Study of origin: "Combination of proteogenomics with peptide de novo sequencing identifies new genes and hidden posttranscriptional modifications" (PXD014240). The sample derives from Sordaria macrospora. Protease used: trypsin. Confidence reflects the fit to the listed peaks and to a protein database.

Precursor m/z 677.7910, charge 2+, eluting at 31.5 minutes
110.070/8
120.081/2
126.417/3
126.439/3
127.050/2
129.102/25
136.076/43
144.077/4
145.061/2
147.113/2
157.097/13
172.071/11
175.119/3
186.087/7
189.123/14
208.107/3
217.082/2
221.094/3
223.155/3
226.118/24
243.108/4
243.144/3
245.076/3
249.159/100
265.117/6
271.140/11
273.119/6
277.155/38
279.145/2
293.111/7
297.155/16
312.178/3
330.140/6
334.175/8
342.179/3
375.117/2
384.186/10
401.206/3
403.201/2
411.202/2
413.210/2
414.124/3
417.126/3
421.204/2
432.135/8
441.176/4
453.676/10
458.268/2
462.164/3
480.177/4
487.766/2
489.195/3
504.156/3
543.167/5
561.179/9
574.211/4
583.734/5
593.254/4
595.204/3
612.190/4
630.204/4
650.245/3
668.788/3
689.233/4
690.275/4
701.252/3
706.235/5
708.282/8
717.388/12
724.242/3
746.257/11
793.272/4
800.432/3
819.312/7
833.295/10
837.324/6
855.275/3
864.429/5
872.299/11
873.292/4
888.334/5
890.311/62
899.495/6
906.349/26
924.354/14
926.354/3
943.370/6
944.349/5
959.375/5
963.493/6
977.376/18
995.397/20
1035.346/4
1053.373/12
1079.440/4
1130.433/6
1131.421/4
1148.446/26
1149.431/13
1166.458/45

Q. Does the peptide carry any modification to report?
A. Modifications to report: none.

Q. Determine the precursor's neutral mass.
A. The expression (m/z − 1.00728) × 2 evaluates to 1353.567 Da.

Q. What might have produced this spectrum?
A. LYGSGDDESANGVA (confidence 99%)

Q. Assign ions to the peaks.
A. 127.05 [int. GS-H2O] | 129.10 [int. GV-CO] | 136.08 [Y immonium] | 144.08 [int. NG-CO] | 145.06 [int. GS] | 157.10 [int. GV] | 172.07 [int. NG] | 186.09 [int. AN] | 189.12 [y2] | 217.08 [int. ES] | 243.11 [int. ANG] | 245.08 [int. DE] | 249.16 [a2] | 271.14 [int. NGV] | 273.12 [int. SAN] | 277.16 [b2] | 330.14 [int. SANG] | 334.18 [b3] | 342.18 [y4-H2O] | 375.12 [int. SGDD] | 403.20 [b4-H2O] | 417.13 [int. GDDE] | 421.20 [b4] | 593.25 [b6] | 668.79 [parent-H2O++] | 690.28 [b7-H2O] | 708.28 [b7] | 819.31 [b8-H2O] | 837.32 [b8] | 906.35 [b9-H2O] | 924.35 [b9] | 977.38 [b10-H2O] | 995.40 [b10] | 1148.45 [b12-H2O] | 1149.43 [b12-NH3] | 1166.46 [b12]

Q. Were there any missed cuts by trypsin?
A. Missed sites: 0.